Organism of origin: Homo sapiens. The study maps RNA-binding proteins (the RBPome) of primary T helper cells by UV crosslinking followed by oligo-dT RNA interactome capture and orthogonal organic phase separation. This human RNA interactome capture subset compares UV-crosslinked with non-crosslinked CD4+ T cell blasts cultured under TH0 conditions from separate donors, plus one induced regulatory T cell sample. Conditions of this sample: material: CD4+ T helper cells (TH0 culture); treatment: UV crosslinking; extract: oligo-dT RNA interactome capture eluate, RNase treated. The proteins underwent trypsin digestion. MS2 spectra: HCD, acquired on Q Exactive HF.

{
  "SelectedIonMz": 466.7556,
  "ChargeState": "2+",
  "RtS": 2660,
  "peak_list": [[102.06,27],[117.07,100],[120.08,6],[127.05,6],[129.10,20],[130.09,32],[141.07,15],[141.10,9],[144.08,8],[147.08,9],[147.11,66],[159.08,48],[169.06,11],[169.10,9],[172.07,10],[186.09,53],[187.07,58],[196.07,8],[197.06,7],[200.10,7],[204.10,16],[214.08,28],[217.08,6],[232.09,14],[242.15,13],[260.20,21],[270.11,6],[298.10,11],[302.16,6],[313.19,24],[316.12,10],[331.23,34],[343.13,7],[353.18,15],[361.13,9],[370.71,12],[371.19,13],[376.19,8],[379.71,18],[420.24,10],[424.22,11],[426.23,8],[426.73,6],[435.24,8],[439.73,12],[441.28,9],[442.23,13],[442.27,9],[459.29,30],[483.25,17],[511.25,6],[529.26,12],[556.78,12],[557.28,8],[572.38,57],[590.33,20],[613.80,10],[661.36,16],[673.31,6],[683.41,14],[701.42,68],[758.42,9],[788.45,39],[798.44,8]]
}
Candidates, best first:
1) [Carbamidomethyl]-SSELQAIK (prob. 80%)
Annotation: a1 at 117.07, y6 at 701.42, y1 at 147.11, y5 at 572.38, y7 at 788.45, y3 at 331.23, y1-NH3 at 130.09, y4 at 459.29, b2-H2O at 214.08, E immonium at 102.06, internal LQA at 313.19, y2 at 260.20, y1-H2O at 129.10, a2 at 204.10, internal ELQ-H2O at 353.18, b2 at 232.09, y6-H2O at 683.41, internal LQ at 242.15, internal ELQ at 371.19, internal ELQA at 442.23, y4-H2O at 441.28, b3 at 361.13, internal QA at 200.10, b3-H2O at 343.13, b6 at 673.31, internal SE at 217.08